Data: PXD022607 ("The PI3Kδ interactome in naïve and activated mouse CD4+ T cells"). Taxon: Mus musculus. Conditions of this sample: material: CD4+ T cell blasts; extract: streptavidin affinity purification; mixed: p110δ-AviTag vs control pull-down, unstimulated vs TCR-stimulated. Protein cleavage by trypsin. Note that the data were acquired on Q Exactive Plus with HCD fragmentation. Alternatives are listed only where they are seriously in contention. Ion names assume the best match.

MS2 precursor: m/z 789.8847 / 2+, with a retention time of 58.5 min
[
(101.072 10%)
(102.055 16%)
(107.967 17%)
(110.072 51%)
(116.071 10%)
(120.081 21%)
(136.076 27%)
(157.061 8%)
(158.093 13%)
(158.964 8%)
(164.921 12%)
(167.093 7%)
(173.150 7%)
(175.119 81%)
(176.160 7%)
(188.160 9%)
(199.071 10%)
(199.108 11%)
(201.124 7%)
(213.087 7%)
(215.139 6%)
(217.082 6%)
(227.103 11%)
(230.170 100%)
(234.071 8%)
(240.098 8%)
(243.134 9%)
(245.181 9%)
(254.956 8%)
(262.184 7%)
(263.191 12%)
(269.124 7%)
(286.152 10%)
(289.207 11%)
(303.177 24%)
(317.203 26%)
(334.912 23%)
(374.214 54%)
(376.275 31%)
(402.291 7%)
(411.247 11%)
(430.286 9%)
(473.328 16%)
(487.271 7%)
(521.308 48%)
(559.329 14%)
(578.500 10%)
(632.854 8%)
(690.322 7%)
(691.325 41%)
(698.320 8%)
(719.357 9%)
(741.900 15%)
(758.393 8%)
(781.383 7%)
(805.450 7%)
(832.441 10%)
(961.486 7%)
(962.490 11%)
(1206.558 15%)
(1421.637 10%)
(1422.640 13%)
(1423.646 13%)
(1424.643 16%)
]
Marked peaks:
y1 +R: 175.119
y2 +Q: 303.177
y3 +A: 374.214
b1 +(tmt)-S: 317.203
b2 +I: 430.286
b3 +E: 559.329
b4 +C(cam): 719.357
b5 +L: 832.441
b6 +E: 961.486
y1-NH3: 158.093
y2-NH3: 286.152
a1: 289.207
a2: 402.291
imm(Q): 101.072
imm(E): 102.055
cleaved tag: 230.170
Sequences that fit:
  (tmt)-SIEC(cam)LEEDAQR | 99%
Chemical formula: C61[13C]4H108N17[15N]O25S
Monoisotopic mass: 1577.7558 Da
Mass error: -0.6 ppm
Matched intensity: 39%
Backbone bonds with an ion: 9 of 10
Organism: Mus musculus
Measured neutral mass: 1577.755 Da
Order not fixed by the main ion series: E7-D8